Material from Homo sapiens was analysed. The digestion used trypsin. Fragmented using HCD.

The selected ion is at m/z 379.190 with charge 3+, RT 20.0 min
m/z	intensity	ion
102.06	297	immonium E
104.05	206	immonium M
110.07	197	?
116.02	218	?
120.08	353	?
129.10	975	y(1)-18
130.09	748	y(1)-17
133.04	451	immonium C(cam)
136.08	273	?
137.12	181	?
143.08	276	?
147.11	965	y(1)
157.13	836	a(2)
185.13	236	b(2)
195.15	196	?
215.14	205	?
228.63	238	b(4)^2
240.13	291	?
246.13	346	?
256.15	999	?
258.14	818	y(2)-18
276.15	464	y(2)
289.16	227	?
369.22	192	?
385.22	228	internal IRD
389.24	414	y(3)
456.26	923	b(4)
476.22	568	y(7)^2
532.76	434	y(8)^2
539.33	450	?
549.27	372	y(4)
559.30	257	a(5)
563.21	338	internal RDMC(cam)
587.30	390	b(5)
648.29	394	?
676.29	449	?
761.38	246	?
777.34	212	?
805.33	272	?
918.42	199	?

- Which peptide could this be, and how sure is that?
  AIRDMC(cam)LEK
Match confidence: very strong

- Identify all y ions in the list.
  y1, y2, y3, y4, y7 and y8.